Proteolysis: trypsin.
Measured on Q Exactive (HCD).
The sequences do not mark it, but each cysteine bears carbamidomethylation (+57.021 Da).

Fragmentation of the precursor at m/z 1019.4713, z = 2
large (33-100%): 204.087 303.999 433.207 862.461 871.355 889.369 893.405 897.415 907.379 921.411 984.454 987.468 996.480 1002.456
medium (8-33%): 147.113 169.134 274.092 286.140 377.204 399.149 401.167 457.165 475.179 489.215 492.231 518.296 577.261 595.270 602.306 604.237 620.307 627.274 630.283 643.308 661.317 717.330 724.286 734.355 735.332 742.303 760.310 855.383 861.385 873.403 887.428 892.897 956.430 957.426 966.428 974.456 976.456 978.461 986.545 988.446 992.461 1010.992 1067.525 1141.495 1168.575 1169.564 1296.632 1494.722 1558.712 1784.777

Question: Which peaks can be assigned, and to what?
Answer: 147.113 = y1, 377.204 = y3, 492.231 = y4, 734.355 = y6, 897.415 = y7, 996.480 = y8, 1067.525 = y9, 1168.575 = y10, 620.307 = y11²⁺, 1296.632 = y12, 1558.712 = y14, 1784.777 = y16, 892.897 = y16²⁺, 921.411 = y17²⁺, 595.270 = b6, 742.303 = b7, 717.330 = y6-NH3, 978.461 = y8-H2O, 577.261 = b6-H2O, 724.286 = b7-H2O, 735.332 = b8-CH4SO, 169.134 = a2, 987.468 = parent-CH4SO²⁺, 399.149 = internal-GPED, 893.405 = y16²⁺ isotope

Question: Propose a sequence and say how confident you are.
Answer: PVGPEDM[Oxidation]GATAVYELDTEK (99%)

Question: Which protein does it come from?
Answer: E3 ubiquitin-protein ligase RNF113A (RNF113A, Q67ER4), residues 108 to 126.

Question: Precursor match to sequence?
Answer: The expected m/z is 1019.4697, making the error +1.6 ppm.

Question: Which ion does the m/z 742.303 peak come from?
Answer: Assignment for m/z 742.303: b7, i.e. the first 7 residues (PVGPEDM), charge 1+.